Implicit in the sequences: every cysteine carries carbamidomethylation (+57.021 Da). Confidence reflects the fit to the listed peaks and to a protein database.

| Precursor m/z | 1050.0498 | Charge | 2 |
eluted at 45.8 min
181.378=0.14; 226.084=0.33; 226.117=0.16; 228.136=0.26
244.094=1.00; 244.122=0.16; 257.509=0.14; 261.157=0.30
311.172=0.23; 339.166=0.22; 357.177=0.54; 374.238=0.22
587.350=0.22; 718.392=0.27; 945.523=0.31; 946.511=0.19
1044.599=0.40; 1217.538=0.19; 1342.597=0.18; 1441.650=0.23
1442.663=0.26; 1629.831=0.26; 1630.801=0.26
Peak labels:
261.157,y2+
374.238,y3+
587.350,y5+
718.392,y6+
945.523,y8+
1044.599,y9+
1629.831,y14+
244.094,b2+
357.177,b3+
226.084,b2-H2O+
339.166,b3-H2O+
228.136,internal NI
Call: ENILNDNEIVNIMNVLNK
Confidence: 99%
Other candidates: none
Molecular formula: C89H151N25O31S
Theoretical neutral mass: 2098.0729 Da
Matched intensity: 67%
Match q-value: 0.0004
Measured neutral mass: 2098.085 Da
Residues whose order the peaks leave open: E1-N2, N5-I9, N11-I12, N14-V15, N17-K18

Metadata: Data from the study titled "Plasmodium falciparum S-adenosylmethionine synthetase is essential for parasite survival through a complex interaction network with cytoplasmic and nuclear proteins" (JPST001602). Proteolytic enzyme: trypsin. Fragmentation was done with HCD.